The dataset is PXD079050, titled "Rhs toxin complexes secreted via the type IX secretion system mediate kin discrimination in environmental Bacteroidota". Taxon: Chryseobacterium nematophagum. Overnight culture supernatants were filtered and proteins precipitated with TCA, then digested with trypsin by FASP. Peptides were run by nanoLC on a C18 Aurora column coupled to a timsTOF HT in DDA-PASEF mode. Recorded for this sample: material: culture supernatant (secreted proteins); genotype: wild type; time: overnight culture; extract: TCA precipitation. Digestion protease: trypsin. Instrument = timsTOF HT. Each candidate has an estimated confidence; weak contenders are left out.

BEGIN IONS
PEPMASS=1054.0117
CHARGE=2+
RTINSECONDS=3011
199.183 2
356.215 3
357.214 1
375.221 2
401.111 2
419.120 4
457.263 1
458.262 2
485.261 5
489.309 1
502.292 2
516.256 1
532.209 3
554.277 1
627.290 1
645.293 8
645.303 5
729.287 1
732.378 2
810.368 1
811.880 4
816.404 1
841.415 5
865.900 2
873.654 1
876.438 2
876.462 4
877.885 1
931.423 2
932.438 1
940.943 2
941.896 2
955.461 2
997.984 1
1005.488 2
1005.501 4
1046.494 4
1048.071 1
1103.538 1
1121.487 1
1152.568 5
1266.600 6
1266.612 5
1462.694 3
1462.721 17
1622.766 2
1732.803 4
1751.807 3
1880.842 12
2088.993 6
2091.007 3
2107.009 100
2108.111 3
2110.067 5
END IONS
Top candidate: LIEEC(cam)PVNFEC(cam)EVLEVK
Confidence in the match: 0.99
Molecular formula: C92H147N21O31S2
Theoretical neutral mass: 2106.0013 Da
Mass error: +3.6 ppm
Cleavages seen: 9 of 16
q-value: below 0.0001
Marked peaks: a_2 199.183, b_3 356.215, y_3-H2O 357.214, y_3 375.221, EEC(cam)-H2O internal 401.111, EEC(cam) internal 419.120, a_4 457.263, b_4 485.261, IEEC(cam) internal 532.209, b_5-H2O 627.290, b_5 645.293, y_13++ 811.880, b_7 841.415, y_7 876.438, y_15++ 940.943, b_8 955.461, y_8 1005.488, y_9 1152.568, y_10 1266.600, y_12 1462.721, y_13 1622.766, b_14 1732.803, y_14 1751.807, y_15 1880.842, p 2107.009